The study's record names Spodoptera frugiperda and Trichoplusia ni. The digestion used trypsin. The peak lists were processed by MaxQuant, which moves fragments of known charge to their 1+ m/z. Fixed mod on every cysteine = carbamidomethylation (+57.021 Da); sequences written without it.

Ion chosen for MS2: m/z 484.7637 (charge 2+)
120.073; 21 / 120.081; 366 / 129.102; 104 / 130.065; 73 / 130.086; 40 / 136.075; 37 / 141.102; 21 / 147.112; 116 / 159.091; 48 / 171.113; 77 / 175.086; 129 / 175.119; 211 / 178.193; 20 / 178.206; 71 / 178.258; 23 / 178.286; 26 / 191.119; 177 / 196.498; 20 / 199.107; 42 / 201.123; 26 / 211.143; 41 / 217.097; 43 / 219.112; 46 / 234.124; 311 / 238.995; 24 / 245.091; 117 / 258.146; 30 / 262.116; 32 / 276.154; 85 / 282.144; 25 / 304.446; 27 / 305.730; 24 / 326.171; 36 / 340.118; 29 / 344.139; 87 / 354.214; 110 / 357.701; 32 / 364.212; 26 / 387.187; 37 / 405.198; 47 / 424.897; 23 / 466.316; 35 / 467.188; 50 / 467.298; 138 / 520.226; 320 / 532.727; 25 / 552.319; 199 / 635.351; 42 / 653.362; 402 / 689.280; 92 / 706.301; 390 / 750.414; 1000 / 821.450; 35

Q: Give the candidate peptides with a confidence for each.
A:
1. FAPTTLYR [95%]

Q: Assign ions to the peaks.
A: 175.119 y1, 552.319 y4, 653.362 y5, 750.414 y6, 821.450 y7, 219.112 b2, 635.351 y5-H2O, 191.119 a2, 171.113 int(PT-CO), 199.107 int(PT), 120.081 imm F, 136.075 imm Y

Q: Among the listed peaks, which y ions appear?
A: y1, y4, y5, y6 and y7.